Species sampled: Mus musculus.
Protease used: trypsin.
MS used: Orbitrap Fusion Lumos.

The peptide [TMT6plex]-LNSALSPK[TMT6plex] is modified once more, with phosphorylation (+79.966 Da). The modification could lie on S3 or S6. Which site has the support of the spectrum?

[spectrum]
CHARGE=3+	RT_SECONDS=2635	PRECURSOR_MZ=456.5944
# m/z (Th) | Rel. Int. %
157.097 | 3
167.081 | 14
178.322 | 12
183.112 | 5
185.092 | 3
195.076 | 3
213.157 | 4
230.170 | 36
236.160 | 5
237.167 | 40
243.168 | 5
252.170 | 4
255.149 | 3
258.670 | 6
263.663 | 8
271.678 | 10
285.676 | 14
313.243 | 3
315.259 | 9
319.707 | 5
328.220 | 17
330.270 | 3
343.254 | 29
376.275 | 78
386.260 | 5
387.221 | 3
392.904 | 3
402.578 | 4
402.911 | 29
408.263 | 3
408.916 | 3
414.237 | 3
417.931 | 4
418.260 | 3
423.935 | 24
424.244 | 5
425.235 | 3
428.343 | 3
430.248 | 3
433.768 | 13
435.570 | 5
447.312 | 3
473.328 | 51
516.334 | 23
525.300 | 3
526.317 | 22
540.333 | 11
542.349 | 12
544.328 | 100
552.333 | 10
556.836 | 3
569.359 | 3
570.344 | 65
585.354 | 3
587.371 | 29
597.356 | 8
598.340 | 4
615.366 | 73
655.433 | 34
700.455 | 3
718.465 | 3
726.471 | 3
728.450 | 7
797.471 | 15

Answer: S6 ([TMT6plex]-LNSALS[Phospho]PK[TMT6plex]). Agreement with b3 at 544.328, b4 at 615.366 and b5 at 728.450 is found for S6 but not for S3.

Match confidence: 0.99
What each peak is: 376.275 y1 +K[TMT6plex], 473.328 y2 +P, 237.167 y2^2, 343.254 b1 +[TMT6plex]-L, 544.328 b3 +NS, 615.366 b4 +A, 728.450 b5 +L, 542.349 y3-H3PO4, 271.678 y3-H3PO4^2, 655.433 y4-H3PO4, 328.220 y4-H3PO4^2, 726.471 y5-H3PO4, 526.317 b3-H2O, 597.356 b4-H2O, 598.340 b4-NH3, 797.471 b6-H3PO4, 315.259 a1, 516.334 a3, 587.371 a4, 700.455 a5, 423.935 precursor-H3PO4^3, 230.170 tag ion